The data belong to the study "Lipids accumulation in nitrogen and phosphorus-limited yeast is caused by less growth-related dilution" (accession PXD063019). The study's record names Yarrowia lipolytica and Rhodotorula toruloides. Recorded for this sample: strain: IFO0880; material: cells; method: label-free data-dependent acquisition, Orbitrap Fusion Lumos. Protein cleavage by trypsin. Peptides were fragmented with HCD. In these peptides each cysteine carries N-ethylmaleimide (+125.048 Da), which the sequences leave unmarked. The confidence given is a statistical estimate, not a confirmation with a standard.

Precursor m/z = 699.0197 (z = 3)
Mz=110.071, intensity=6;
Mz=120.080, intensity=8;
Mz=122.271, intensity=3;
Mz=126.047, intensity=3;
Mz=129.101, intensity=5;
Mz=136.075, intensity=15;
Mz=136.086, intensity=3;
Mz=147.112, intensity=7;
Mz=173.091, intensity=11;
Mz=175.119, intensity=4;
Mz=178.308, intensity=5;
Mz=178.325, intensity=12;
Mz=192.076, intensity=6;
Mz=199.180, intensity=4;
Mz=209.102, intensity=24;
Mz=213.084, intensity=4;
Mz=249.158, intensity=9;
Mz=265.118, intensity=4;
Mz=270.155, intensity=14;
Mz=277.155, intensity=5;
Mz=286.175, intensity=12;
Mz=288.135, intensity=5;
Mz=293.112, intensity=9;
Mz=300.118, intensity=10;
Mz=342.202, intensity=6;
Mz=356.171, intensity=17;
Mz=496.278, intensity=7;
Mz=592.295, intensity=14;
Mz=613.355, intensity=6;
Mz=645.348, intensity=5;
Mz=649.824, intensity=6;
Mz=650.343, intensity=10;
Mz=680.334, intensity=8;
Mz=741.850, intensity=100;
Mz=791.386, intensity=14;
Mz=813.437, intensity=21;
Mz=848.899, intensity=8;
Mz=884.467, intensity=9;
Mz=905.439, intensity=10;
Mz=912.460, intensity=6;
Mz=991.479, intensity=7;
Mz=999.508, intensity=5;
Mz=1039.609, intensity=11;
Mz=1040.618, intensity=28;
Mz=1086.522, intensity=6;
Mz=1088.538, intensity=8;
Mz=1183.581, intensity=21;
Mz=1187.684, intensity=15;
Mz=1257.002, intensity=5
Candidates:
1. TALLDVPSDPSDAPAYLGHR	very strong
Mods: none | Intensity explained: 58% | Observed mass: 2094.037 Da | Order taken from the database: T1-A2, P7-D9, P14-A15, Y16-H19
Explained peaks:
Mz=110.071, intensity=6, label=Imm-H;
Mz=120.080, intensity=8, label=?;
Mz=122.271, intensity=3, label=?;
Mz=126.047, intensity=3, label=?;
Mz=129.101, intensity=5, label=?;
Mz=136.075, intensity=15, label=Imm-Y;
Mz=136.086, intensity=3, label=?;
Mz=147.112, intensity=7, label=?;
Mz=173.091, intensity=11, label=b2;
Mz=175.119, intensity=4, label=y1;
Mz=178.308, intensity=5, label=?;
Mz=178.325, intensity=12, label=?;
Mz=192.076, intensity=6, label=?;
Mz=199.180, intensity=4, label=?;
Mz=209.102, intensity=24, label=?;
Mz=213.084, intensity=4, label=int(DP);
Mz=249.158, intensity=9, label=int(YL-28);
Mz=265.118, intensity=4, label=?;
Mz=270.155, intensity=14, label=?;
Mz=277.155, intensity=5, label=int(YL);
Mz=286.175, intensity=12, label=b3;
Mz=288.135, intensity=5, label=?;
Mz=293.112, intensity=9, label=?;
Mz=300.118, intensity=10, label=int(PSD);
Mz=342.202, intensity=6, label=int(LLD);
Mz=356.171, intensity=17, label=?;
Mz=496.278, intensity=7, label=b5-18;
Mz=592.295, intensity=14, label=y11(2+);
Mz=613.355, intensity=6, label=b6;
Mz=645.348, intensity=5, label=y5;
Mz=649.824, intensity=6, label=?;
Mz=650.343, intensity=10, label=?;
Mz=680.334, intensity=8, label=?;
Mz=741.850, intensity=100, label=y14(2+);
Mz=791.386, intensity=14, label=y15(2+);
Mz=813.437, intensity=21, label=y7;
Mz=848.899, intensity=8, label=y16(2+);
Mz=884.467, intensity=9, label=y8;
Mz=905.439, intensity=10, label=y17(2+);
Mz=912.460, intensity=6, label=b9;
Mz=991.479, intensity=7, label=?;
Mz=999.508, intensity=5, label=y9;
Mz=1039.609, intensity=11, label=?;
Mz=1040.618, intensity=28, label=?;
Mz=1086.522, intensity=6, label=y10;
Mz=1088.538, intensity=8, label=?;
Mz=1183.581, intensity=21, label=y11;
Mz=1187.684, intensity=15, label=?;
Mz=1257.002, intensity=5, label=?